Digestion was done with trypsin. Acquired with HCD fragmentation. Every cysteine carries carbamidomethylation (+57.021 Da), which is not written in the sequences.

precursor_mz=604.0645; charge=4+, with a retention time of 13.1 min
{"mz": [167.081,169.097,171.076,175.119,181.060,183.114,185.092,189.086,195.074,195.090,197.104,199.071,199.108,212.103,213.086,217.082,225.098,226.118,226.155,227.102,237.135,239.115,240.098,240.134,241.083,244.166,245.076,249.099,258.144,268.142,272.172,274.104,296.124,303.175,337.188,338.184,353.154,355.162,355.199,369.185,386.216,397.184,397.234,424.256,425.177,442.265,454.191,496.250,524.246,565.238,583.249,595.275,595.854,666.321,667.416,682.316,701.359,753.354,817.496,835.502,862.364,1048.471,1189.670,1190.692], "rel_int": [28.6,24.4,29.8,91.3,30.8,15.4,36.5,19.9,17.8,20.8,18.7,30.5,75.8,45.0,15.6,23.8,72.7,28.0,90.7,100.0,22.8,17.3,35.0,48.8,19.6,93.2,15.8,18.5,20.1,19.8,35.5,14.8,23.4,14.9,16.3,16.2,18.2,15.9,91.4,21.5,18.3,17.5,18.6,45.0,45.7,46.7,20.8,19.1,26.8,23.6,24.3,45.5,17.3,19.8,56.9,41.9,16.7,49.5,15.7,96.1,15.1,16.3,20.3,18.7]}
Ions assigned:
244.166 → y2 +PK
442.265 → y4 +PT
667.416 → y6 +PK
835.502 → y8 +PA
397.234 → y11+++ +PEK
274.104 → b3 +SAD
583.249 → b6 +ATH
682.316 → b7 +V
753.354 → b8 +A
226.155 → y2-H2O
424.256 → y4-H2O
817.496 → y8-H2O
565.238 → b6-H2O
1048.471 → b11-H2O
337.188 → internal PEK-H2O
338.184 → internal THV
355.199 → internal PEK
425.177 → internal DATH
First choice: SADATHVAPSESAPEKPAPKPTPK
Posterior probability: 0.90
Modifications: none; Share of listed intensity explained: 38%; Cleavages seen: 9 of 23; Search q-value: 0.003; Precursor neutral mass: 2412.229 Da